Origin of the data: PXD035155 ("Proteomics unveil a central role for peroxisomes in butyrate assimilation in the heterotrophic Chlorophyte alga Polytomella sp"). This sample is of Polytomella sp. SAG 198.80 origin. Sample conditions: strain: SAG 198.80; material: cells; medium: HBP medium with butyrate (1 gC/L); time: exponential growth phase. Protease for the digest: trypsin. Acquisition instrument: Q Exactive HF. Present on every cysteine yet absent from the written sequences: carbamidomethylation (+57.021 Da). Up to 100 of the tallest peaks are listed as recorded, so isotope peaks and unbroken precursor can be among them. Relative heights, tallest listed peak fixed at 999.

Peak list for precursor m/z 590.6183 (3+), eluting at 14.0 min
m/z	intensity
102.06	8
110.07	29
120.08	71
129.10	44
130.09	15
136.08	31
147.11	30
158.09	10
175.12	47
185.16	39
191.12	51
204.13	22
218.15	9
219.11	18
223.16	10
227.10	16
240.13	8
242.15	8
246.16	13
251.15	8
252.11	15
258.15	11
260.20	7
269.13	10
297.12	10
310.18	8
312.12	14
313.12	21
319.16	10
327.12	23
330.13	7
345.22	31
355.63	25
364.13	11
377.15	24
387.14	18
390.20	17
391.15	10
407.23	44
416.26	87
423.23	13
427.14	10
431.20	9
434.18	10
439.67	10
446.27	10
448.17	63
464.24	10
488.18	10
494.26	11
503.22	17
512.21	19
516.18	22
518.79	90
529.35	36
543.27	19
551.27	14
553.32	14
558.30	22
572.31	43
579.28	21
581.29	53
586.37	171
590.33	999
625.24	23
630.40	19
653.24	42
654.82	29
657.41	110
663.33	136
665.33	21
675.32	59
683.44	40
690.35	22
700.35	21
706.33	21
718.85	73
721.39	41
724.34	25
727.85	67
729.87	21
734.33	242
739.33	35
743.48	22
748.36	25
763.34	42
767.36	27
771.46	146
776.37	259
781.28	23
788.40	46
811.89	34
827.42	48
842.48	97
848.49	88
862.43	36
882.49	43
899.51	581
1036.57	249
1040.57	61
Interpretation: FAPECEHGANAGLAVAR 0.99
Modified residues: only the fixed ones | Mass error: +0.9 ppm | Cleavages seen: 15 of 16
Fragment ions:
y10 899.51
y15++ 776.37
y11 1036.57
y6 586.37
y8 771.46
y13++ 663.33
y7 657.41
y9 842.48
y11++ 518.79
y4 416.26
y14-H2O++ 718.85
F immonium 120.08
y14++ 727.85
a2 191.12
y1 175.12
y10-NH3 882.49
y5 529.35
y16++ 811.89
y3 345.22
y13-NH3++ 654.82
H immonium 110.07
y15-H2O++ 767.36
internal-PECE 516.18
b2 219.11
internal-PEC 387.14
internal-PE 227.10
y2 246.16
internal-CEH 427.14
y1-NH3 158.09
internal-AGL 242.15
E immonium 102.06